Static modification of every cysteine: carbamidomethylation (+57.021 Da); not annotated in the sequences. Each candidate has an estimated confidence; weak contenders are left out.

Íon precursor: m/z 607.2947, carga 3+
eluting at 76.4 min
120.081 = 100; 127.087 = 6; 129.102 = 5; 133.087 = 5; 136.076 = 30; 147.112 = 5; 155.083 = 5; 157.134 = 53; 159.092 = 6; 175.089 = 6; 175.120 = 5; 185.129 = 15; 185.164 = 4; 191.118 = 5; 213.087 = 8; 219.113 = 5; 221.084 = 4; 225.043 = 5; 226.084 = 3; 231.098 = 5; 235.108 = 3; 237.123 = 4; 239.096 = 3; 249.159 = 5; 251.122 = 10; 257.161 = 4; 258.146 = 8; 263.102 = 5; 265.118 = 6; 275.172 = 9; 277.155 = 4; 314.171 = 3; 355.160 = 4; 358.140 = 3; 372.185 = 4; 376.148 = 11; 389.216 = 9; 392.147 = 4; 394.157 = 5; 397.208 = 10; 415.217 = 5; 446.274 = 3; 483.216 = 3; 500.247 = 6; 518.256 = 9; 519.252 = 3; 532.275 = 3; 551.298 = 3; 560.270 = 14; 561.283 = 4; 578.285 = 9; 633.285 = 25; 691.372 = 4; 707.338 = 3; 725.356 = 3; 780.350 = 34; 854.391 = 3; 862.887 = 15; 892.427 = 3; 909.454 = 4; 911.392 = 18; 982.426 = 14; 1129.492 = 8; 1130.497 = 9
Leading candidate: AIETYIFAMFDENQK
Chance of being right: 0.99
Modifications: none
Molecular formula: C83H122N18O26S
Theoretical neutral mass: 1818.8498 Da
Precursor mass error: +6.8 ppm
Bond coverage: 13 of 14
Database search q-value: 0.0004
From protein: Glucan endo-1,3-beta-glucosidase, acidic-like (OLEA9_A066957, A0A8S0T8E1)
Protein's organism: Olea europaea
Order not shown by the fragments: A1-I2
Assignments:
  120.081 immonium F
  129.102 y1-H2O
  136.076 immonium Y
  147.112 y1
  157.134 a2
  185.129 b2
  191.118 int. FA-CO
  213.087 int. ET-H2O
  219.113 int. FA
  231.098 int. ET
  235.108 int. FD-CO
  237.123 int. TY-CO
  249.159 int. YI-CO
  251.122 y4-NH3++
  257.161 y2-H2O
  258.146 y2-NH3
  263.102 int. FD
  265.118 int. TY
  275.172 y2
  277.155 int. YI
  314.171 b3
  372.185 y3-NH3
  389.216 y3
  392.147 int. FDE
  397.208 b4-H2O
  415.217 b4
  500.247 y4-H2O
  518.256 y4
  560.270 b5-H2O
  578.285 b5
  633.285 y5
  691.372 b6
  780.350 y6
  909.454 b8
  911.392 y7
  982.426 y8
  1129.492 y9
  1130.497 y9 iso1

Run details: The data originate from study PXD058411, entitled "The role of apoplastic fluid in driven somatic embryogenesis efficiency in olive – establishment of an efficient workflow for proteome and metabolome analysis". Species: Olea europaea subsp. europaea. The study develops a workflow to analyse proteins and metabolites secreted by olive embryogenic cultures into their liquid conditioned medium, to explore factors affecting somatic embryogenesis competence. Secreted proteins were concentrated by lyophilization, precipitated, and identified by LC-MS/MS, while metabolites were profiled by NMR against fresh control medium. Experimental condition: strain: cultivar Galega vulgar, embryogenic line; material: conditioned culture medium (secretome). Proteins were cut into peptides with trypsin. Instrument used: Orbitrap Exploris 240.